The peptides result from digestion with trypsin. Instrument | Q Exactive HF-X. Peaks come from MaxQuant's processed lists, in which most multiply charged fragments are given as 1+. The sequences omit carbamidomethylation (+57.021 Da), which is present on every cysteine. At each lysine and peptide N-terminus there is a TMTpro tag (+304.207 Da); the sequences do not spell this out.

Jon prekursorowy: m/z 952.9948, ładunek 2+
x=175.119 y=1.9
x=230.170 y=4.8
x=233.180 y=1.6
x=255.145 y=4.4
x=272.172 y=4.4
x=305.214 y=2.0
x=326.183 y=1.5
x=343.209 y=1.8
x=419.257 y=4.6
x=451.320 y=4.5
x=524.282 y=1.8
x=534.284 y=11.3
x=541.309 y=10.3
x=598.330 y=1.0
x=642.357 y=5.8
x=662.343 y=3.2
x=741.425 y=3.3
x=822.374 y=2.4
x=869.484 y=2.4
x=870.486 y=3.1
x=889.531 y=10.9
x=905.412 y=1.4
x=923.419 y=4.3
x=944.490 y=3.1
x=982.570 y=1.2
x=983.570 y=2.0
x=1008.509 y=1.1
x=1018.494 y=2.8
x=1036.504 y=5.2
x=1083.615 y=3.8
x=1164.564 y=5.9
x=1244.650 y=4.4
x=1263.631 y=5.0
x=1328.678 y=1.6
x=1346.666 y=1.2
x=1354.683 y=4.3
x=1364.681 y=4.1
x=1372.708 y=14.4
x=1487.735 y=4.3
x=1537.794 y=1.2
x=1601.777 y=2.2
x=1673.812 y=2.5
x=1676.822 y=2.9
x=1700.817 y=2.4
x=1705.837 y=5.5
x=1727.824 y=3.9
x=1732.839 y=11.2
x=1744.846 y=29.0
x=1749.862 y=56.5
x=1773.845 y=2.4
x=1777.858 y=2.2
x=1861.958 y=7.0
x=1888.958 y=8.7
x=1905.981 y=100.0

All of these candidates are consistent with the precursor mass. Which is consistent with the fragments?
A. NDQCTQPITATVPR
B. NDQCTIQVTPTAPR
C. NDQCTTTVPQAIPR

B
b and y ions with a match: 9 for A, 18 for B and 9 for C.

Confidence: 0.99
Marked peaks: 175.119 (y1+) | 255.145 (y2-NH3+) | 272.172 (y2+) | 305.214 (whole tag) | 326.183 (y3-NH3+) | 343.209 (y3+) | 419.257 (b1+) | 524.282 (y5-NH3+) | 534.284 (b2+) | 541.309 (y5+) | 642.357 (y6+) | 662.343 (b3+) | 741.425 (y7+) | 822.374 (b4+) | 869.484 (y8+) | 905.412 (b5-H2O+) | 923.419 (b5+) | 944.490 (precursor-NH3++) | 982.570 (y9+) | 1008.509 (a6+) | 1018.494 (b6-H2O+) | 1036.504 (b6+) | 1083.615 (y10+) | 1164.564 (b7+) | 1263.631 (b8+) | 1346.666 (b9-H2O+) | 1354.683 (y12-NH3+) | 1364.681 (b9+)